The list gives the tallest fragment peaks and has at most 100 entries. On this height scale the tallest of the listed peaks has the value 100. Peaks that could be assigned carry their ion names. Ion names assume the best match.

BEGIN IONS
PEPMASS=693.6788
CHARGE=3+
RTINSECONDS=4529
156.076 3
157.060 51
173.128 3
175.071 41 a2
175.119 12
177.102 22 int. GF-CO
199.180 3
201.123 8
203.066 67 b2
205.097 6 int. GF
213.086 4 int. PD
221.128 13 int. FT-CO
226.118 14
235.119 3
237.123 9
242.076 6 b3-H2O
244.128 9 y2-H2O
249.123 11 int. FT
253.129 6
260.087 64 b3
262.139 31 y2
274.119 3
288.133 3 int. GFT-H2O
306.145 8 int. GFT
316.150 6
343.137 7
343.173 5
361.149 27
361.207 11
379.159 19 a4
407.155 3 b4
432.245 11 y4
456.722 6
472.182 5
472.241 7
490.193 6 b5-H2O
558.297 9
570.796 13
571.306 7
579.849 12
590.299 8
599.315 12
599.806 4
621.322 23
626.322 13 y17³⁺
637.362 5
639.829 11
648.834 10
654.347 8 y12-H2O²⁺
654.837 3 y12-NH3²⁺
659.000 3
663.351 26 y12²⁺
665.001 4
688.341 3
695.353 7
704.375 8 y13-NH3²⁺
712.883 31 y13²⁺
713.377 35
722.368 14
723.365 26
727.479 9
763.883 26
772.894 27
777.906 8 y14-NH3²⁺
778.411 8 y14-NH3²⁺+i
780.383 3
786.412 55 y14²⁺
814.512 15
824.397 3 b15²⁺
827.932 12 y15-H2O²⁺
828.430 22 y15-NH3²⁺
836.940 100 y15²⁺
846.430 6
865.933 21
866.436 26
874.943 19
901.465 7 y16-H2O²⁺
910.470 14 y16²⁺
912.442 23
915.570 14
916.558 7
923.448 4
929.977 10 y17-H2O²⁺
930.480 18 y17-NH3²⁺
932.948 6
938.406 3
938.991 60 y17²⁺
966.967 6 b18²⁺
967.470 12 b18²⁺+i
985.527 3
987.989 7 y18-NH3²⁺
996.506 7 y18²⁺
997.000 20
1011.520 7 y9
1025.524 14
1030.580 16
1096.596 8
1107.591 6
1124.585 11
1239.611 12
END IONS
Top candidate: SDGFTFVGTRPNRPDGLDK
Match probability: 0.99
Close rivals: nothing close
PTMs: none | Calculated monoisotopic mass: 2078.0181 Da | Precursor mass error: -1.7 ppm | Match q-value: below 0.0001
Likely also present: GERPTLEEIVDK/2 at m/z 693.37, with b3 343.17, y3 361.21, b8 912.44, b9 1025.52

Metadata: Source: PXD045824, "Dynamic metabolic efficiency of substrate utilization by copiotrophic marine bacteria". The study covers Alteromonas macleodii and Ruegeria pomeroyi DSS-3. Peptides were produced with trypsin as the protease. These spectra were measured on Orbitrap Fusion.